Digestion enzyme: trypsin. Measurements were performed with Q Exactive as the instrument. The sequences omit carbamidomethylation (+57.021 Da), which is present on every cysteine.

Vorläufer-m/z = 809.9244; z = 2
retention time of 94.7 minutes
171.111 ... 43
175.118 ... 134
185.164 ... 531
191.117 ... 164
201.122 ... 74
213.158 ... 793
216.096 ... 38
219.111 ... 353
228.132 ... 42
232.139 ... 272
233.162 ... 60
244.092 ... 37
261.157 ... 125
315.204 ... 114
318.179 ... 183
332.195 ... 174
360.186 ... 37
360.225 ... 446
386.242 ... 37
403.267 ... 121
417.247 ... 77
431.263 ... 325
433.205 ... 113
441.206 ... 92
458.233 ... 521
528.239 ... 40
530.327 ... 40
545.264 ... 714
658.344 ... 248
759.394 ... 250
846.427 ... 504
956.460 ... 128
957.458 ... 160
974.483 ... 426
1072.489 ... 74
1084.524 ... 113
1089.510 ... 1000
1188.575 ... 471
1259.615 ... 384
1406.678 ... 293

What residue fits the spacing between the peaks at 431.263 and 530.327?
A difference of 99.064 is observed; it matches valine (V), residue mass 99.068.

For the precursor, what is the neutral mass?
By the relation M = (m/z − 1.00728) × 2, M is 1617.834 Da.

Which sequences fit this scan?
VLFAVDQSTISPEGR (high, 99%)

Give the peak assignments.
175.12: y1
232.14: y2
458.23: y4
545.26: y5
658.34: y6
759.39: y7
846.43: y8
974.48: y9
1089.51: y10
1188.58: y11
1259.62: y12
1406.68: y13
213.16: b2
360.23: b3
431.26: b4
530.33: b5
441.21: y4-NH3
528.24: y5-NH3
957.46: y9-NH3
1072.49: y10-NH3
185.16: a2
403.27: a4
171.11: AV internal
191.12: FA-CO internal
201.12: IS internal
216.10: QS internal
219.11: FA internal
233.16: LF-CO internal
244.09: DQ internal
261.16: LF internal
318.18: FAV internal
332.20: LFA internal
433.21: FAVD internal

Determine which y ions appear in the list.
y1, y2, y4, y5, y6, y7, y8, y9, y10, y11, y12 and y13.